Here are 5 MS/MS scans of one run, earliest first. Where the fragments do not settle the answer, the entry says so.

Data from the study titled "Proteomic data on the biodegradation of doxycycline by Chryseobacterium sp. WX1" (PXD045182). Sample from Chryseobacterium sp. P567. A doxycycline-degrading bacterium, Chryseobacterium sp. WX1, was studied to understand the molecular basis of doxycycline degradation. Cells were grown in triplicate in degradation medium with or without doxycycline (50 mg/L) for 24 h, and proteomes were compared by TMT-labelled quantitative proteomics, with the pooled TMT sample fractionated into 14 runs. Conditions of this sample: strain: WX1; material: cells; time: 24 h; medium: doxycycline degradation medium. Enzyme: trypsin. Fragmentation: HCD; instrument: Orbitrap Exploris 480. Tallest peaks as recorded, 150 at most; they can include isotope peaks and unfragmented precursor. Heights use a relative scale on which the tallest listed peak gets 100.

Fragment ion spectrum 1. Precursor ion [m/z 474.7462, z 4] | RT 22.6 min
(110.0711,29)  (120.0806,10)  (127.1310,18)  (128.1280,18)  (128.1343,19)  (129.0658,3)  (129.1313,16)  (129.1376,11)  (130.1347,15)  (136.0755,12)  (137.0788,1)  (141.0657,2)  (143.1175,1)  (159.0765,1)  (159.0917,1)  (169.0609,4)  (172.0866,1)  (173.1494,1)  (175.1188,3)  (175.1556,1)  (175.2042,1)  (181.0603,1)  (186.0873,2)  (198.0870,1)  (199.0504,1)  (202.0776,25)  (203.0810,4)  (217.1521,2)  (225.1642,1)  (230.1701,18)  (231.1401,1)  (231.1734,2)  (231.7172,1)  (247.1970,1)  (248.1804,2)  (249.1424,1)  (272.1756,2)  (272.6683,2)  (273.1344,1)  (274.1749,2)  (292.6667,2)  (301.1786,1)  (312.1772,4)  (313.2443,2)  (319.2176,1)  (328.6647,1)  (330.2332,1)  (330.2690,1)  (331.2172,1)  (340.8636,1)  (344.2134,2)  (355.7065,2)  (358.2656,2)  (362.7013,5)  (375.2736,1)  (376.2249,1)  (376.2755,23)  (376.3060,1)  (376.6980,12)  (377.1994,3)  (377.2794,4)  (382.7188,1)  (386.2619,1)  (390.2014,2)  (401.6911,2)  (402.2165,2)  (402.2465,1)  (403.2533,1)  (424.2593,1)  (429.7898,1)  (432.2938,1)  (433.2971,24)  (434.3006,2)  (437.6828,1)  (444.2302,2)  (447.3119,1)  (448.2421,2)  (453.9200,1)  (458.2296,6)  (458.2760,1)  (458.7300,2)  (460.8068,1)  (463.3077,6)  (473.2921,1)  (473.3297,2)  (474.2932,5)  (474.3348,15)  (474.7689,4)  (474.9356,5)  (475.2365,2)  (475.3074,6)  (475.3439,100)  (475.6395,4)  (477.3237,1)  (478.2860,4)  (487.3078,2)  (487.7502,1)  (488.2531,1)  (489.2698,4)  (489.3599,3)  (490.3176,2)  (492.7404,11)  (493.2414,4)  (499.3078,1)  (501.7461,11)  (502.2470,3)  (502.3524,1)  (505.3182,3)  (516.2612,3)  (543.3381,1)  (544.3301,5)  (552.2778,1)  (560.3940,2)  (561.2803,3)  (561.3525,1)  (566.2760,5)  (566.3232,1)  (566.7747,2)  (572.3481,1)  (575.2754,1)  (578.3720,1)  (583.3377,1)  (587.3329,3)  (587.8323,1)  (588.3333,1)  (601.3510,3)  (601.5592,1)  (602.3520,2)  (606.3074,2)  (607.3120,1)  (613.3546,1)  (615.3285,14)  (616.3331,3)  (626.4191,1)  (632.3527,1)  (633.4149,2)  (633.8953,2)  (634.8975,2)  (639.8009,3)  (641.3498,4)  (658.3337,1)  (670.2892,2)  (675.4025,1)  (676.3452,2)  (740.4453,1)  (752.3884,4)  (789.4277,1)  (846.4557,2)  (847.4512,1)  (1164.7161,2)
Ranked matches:
1. (tmt)-GN(deam)NVHYSFEGQGK(tmt): 0.95
Formula: C78[13C]8H128N20[15N]2O26
Annotated peaks: 376.2755 y1 | 433.2971 y2 | 217.1521 y2²⁺ | 561.3525 y3 | 402.2165 b2 | 516.2612 b3 | 615.3285 b4 | 752.3884 b5 | 376.6980 b5²⁺ | 458.2296 b6²⁺ | 501.7461 b7²⁺ | 575.2754 b8²⁺ | 639.8009 b9²⁺ | 358.2656 y1-H2O | 544.3301 y3-NH3 | 272.6683 y3-NH3²⁺ | 601.3510 y4-NH3 | 301.1786 y4-NH3²⁺ | 492.7404 b7-H2O²⁺ | 566.2760 b8-H2O²⁺ | 587.3329 a4 | 186.0873 int. GQ | 110.0711 imm(H) | 120.0806 imm(F) | 136.0755 imm(Y) | 230.1701 cleaved tag | 127.1310 reporter ion | 128.1280 reporter ion | 128.1343 reporter ion | 129.1313 reporter ion | 129.1376 reporter ion | 130.1347 reporter ion | 137.0788 imm(Y) iso1 | 231.1734 cleaved tag iso1 | 377.1994 b5²⁺ iso1 | 434.3006 y2 iso1 | 458.7300 b6²⁺ iso1 | 493.2414 b7-H2O²⁺ iso1 | 502.2470 b7²⁺ iso1 | 566.7747 b8-H2O²⁺ iso1 | 588.3333 a4 iso1 | 602.3520 y4-NH3 iso1 | 616.3331 b4 iso1

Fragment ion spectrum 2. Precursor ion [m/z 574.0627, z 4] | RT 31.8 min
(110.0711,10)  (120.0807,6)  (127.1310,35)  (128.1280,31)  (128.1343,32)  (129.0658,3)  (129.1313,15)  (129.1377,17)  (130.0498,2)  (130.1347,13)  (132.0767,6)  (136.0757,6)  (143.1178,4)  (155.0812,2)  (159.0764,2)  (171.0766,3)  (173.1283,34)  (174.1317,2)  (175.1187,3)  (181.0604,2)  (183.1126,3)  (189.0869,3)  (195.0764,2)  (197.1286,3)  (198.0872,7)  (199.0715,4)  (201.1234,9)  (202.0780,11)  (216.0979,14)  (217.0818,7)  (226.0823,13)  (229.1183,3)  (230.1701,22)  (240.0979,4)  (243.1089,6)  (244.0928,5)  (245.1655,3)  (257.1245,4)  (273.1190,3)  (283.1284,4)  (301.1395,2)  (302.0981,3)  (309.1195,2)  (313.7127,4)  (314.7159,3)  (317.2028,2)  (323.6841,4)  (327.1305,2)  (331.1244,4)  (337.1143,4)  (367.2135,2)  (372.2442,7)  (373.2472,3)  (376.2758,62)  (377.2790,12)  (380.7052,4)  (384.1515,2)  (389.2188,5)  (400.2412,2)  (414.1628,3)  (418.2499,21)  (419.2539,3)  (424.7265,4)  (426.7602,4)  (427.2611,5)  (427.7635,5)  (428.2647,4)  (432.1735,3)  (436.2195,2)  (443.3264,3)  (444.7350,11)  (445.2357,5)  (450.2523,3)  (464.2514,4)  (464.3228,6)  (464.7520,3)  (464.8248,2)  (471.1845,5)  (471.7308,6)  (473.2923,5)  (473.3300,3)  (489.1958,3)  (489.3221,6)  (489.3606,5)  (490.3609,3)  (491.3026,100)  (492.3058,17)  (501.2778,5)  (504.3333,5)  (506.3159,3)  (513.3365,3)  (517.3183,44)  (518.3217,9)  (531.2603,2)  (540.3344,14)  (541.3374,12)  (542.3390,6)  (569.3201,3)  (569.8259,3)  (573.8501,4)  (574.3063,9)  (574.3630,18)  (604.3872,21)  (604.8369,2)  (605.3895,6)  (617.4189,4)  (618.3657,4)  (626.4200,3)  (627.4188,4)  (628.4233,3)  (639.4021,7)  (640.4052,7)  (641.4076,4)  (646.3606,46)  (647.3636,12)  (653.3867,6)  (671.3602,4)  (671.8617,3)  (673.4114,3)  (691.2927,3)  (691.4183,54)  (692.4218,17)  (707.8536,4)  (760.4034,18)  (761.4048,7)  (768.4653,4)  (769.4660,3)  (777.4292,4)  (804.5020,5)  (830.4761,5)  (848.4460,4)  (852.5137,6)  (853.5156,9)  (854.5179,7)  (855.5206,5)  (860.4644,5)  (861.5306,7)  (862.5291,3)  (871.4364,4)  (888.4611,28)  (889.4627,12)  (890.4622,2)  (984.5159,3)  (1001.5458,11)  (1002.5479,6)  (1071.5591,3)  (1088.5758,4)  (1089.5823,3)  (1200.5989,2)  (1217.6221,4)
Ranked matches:
1. (tmt)-STVENQLSQ(deam)NTGISIDK(tmt): 0.55
2. (tmt)-STVENQLSQN(deam)TGISIDK(tmt): 0.35
Protein: DUF937 domain-containing protein (EU348_02055, A0A411DI01)
Annotated peaks, taking the likeliest candidate: 376.2758 y1 | 491.3026 y2 | 604.3872 y3 | 691.4183 y4 | 804.5020 y5 | 861.5306 y6 | 317.2028 b1 | 418.2499 b2 | 517.3183 b3 | 646.3606 b4 | 760.4034 b5 | 888.4611 b6 | 1001.5458 b7 | 1088.5758 b8 | 1217.6221 b9 | 473.2923 y2-H2O | 673.4114 y4-H2O | 400.2412 b2-H2O | 871.4364 b6-NH3 | 984.5159 b7-NH3 | 1071.5591 b8-NH3 | 1200.5989 b9-NH3 | 489.3221 a3 | 618.3657 a4 | 860.4644 a6 | 159.0764 int. TG | 173.1283 int. TV-CO | 183.1126 int. TV-H2O | 189.0869 int. SQ(deam)-CO | 198.0872 int. NT-H2O | 199.0715 int. SQ(deam)-H2O | 201.1234 int. TV | 216.0979 int. NT | 217.0818 int. SQ(deam) | 226.0823 int. EN-H2O | 229.1183 int. VE | 243.1089 int. NQ | 244.0928 int. EN | 273.1190 int. NTG | 331.1244 int. SQ(deam)N | 432.1735 int. SQ(deam)NT | 230.1701 cleaved tag | 127.1310 reporter ion | 128.1280 reporter ion | 128.1343 reporter ion | 129.1313 reporter ion | 129.1377 reporter ion | 130.1347 reporter ion | 174.1317 int. TV-CO iso1 | 377.2790 y1 iso1 | 419.2539 b2 iso1 | 492.3058 y2 iso1 | 518.3217 b3 iso1 | 605.3895 y3 iso1 | 647.3636 b4 iso1 | 692.4218 y4 iso1 | 761.4048 b5 iso1 | 862.5291 y6 iso1 | 889.4627 b6 iso1 | 890.4622 b6 iso2 | 1002.5479 b7 iso1 | 1089.5823 b8 iso1

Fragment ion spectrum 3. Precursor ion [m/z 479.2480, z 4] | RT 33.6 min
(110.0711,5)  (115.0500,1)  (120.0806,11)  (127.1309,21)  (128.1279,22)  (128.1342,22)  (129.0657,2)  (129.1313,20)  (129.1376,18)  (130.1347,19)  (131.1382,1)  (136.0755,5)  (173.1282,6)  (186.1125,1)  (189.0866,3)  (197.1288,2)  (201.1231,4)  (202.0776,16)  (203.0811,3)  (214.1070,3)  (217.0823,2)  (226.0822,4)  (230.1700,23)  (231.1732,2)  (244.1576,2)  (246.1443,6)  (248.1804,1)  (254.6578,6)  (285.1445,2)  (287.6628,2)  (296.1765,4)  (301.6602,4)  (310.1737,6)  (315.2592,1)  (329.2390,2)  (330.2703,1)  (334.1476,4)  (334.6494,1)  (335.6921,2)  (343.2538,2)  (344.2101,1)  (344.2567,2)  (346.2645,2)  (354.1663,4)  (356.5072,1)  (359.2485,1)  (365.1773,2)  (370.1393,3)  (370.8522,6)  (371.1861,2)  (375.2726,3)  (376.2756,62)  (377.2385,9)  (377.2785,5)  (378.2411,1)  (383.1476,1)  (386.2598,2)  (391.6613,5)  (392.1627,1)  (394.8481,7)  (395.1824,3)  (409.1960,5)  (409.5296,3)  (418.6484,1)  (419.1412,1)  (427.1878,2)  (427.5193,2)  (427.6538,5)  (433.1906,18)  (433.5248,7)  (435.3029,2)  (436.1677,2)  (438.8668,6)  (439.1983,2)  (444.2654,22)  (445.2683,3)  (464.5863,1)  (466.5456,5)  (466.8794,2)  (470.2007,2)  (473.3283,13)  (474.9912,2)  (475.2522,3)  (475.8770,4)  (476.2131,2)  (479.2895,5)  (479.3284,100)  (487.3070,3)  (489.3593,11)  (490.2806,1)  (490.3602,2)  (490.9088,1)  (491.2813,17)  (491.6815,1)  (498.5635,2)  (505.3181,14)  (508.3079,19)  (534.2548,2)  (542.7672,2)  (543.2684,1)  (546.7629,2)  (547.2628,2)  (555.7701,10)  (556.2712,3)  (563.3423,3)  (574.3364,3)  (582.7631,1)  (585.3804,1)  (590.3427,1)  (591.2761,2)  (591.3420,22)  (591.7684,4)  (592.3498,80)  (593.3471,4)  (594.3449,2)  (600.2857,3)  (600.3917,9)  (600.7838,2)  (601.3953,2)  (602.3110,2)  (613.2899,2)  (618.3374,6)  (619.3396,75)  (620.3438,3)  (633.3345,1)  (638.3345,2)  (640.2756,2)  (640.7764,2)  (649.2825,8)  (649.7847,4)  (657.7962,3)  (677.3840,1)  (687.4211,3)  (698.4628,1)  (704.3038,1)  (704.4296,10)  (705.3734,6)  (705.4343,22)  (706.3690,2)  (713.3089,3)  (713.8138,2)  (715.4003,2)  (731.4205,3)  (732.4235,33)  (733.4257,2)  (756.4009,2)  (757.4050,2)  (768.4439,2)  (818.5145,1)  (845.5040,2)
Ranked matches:
1. (tmt)-VDFNVPQDDQLK(tmt) and a calcium ion in place of two protons (+37.947 Da), position not fixed by the fragments: 0.90
Annotated peaks: 376.2756 y1 | 489.3593 y2 | 555.7701 y7²⁺ | 329.2390 b1 | 444.2654 b2 | 705.3734 b4 | 359.2485 y1-NH3 | 600.3917 y3-NH3 | 546.7629 y7-H2O²⁺ | 563.3423 a3 | 677.3840 a4 | 474.9912 precursor-NH3⁴⁺ | 476.2131 int. DFNV | 120.0806 imm(F) | 230.1700 cleaved tag | 127.1309 reporter ion | 128.1279 reporter ion | 128.1342 reporter ion | 129.1313 reporter ion | 129.1376 reporter ion | 130.1347 reporter ion | 131.1382 reporter ion | 231.1732 cleaved tag iso1 | 377.2785 y1 iso1 | 445.2683 b2 iso1 | 490.3602 y2 iso1 | 547.2628 y7-H2O²⁺ iso1 | 556.2712 y7²⁺ iso1 | 601.3953 y3-NH3 iso1

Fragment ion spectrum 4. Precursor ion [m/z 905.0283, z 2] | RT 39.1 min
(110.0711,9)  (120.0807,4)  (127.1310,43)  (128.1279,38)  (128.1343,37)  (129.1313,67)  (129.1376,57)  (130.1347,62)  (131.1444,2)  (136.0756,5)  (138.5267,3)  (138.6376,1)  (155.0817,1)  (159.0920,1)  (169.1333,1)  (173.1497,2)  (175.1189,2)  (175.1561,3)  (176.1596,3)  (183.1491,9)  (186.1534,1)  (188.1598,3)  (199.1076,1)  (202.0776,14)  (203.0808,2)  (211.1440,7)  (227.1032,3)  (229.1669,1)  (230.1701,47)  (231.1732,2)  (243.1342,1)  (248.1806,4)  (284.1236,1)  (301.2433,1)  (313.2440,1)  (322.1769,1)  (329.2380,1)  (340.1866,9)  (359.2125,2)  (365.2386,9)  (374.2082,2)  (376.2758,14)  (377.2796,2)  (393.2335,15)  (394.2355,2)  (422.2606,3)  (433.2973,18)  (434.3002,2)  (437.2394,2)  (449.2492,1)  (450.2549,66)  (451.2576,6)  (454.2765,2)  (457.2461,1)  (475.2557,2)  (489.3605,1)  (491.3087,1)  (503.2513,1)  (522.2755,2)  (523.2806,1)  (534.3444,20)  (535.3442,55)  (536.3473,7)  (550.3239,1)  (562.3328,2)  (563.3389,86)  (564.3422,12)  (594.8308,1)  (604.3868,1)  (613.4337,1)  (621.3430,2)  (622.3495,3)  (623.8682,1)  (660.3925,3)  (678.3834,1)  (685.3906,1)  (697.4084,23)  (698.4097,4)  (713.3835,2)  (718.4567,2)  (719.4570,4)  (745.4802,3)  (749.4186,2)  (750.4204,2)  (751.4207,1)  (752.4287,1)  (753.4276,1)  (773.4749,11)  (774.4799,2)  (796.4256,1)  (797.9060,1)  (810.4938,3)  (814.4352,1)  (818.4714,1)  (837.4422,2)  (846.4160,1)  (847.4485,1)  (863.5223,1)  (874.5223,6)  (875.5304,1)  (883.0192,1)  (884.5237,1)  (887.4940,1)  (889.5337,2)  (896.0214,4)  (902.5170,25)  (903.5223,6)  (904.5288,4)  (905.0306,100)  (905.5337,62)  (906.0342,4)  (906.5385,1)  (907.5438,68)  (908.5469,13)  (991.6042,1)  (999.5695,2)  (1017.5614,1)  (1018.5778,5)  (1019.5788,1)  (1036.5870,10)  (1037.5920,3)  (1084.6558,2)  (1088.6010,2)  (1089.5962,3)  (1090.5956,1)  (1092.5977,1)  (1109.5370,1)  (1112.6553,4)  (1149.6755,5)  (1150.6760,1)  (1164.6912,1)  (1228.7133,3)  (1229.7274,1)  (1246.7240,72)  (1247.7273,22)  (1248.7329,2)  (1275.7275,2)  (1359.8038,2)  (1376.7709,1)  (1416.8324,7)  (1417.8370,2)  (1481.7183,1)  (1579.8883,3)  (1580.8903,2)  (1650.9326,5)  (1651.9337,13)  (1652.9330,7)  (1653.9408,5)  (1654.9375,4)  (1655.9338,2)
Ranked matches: no reliable match

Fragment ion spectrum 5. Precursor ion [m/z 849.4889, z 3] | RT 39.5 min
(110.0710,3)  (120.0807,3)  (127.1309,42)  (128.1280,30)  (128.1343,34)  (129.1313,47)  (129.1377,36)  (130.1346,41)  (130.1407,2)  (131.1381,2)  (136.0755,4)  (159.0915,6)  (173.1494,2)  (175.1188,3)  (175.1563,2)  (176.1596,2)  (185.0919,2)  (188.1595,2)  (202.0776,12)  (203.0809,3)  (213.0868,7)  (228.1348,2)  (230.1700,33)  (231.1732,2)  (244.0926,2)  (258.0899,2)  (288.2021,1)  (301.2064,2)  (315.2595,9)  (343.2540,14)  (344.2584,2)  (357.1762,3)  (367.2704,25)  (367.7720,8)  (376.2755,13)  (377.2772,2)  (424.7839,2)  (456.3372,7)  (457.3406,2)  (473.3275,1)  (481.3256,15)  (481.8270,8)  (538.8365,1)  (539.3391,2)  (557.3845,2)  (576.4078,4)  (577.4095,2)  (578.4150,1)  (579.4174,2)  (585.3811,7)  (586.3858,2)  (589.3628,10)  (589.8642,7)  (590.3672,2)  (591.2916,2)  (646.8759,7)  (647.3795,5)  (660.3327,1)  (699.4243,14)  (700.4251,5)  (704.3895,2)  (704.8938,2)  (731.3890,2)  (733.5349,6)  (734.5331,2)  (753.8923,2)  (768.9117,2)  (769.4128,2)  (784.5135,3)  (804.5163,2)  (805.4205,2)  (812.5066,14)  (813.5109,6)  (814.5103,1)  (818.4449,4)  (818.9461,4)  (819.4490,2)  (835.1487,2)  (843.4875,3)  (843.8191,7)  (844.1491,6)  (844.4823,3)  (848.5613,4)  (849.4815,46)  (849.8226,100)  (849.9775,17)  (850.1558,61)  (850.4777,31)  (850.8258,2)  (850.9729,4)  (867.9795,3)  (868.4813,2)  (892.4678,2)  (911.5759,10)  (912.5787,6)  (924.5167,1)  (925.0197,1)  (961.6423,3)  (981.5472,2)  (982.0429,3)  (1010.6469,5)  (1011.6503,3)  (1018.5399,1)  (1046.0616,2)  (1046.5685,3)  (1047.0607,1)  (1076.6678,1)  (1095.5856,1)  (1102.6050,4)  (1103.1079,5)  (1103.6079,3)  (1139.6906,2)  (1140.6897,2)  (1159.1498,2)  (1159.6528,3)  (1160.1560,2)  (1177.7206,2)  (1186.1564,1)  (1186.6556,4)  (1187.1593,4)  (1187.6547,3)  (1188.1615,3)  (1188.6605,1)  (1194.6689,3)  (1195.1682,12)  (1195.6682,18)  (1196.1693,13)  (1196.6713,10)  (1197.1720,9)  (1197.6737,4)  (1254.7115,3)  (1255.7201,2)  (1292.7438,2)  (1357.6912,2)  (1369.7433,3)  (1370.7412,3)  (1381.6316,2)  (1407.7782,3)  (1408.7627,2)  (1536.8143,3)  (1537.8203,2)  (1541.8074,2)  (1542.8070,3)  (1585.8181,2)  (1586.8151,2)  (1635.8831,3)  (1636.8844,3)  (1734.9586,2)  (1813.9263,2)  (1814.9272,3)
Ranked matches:
1. (tmt)-ILENLVVEDDTDIDK(tmt)K(tmt): 0.99
Formula: C104[13C]12H195N22[15N]3O37; Specificity: one end was not made by the enzyme
Annotated peaks: 376.2755 y1 | 733.5349 y2 | 367.2704 y2²⁺ | 424.7839 y3²⁺ | 961.6423 y4 | 481.3256 y4²⁺ | 1076.6678 y5 | 538.8365 y5²⁺ | 1177.7206 y6 | 589.3628 y6²⁺ | 1292.7438 y7 | 646.8759 y7²⁺ | 1407.7782 y8 | 704.3895 y8²⁺ | 1536.8143 y9 | 768.9117 y9²⁺ | 1635.8831 y10 | 818.4449 y10²⁺ | 1734.9586 y11 | 867.9795 y11²⁺ | 924.5167 y12²⁺ | 981.5472 y13²⁺ | 1046.0616 y14²⁺ | 1102.6050 y15²⁺ | 343.2540 b1 | 456.3372 b2 | 585.3811 b3 | 699.4243 b4 | 812.5066 b5 | 911.5759 b6 | 1010.6469 b7 | 1139.6906 b8 | 1254.7115 b9 | 1369.7433 b10 | 1585.8181 b12 | 1813.9263 b14 | 315.2595 a1 | 557.3845 a3 | 784.5135 a5 | 843.4875 precursor-H2O³⁺ | 843.8191 precursor-NH3³⁺ | 228.1348 int. NL | 244.0926 int. EN | 357.1762 int. LEN | 230.1700 cleaved tag | 127.1309 reporter ion | 128.1280 reporter ion | 128.1343 reporter ion | 129.1313 reporter ion | 129.1377 reporter ion | 130.1346 reporter ion | 130.1407 reporter ion | 131.1381 reporter ion | 231.1732 cleaved tag iso1 | 344.2584 b1 iso1 | 367.7720 y2²⁺ iso1 | 377.2772 y1 iso1 | 457.3406 b2 iso1 | 481.8270 y4²⁺ iso1 | 539.3391 y5²⁺ iso1 | 586.3858 b3 iso1 | 589.8642 y6²⁺ iso1 | 590.3672 y6²⁺ iso2 | 647.3795 y7²⁺ iso1 | 700.4251 b4 iso1 | 704.8938 y8²⁺ iso1 | 734.5331 y2 iso1 | 769.4128 y9²⁺ iso1 | 813.5109 b5 iso1 | 814.5103 b5 iso2 | 818.9461 y10²⁺ iso1 | 819.4490 y10²⁺ iso2 | 844.1491 precursor-NH3³⁺ iso1 | 844.4823 precursor-NH3³⁺ iso2 | 868.4813 y11²⁺ iso1 | 912.5787 b6 iso1 | 925.0197 y12²⁺ iso1 | 982.0429 y13²⁺ iso1 | 1011.6503 b7 iso1 | 1046.5685 y14²⁺ iso1 | 1103.1079 y15²⁺ iso1 | 1103.6079 y15²⁺ iso2 | 1140.6897 b8 iso1 | 1255.7201 b9 iso1 | 1370.7412 b10 iso1 | 1537.8203 y9 iso1 | 1586.8151 b12 iso1 | 1636.8844 y10 iso1 | 1814.9272 b14 iso1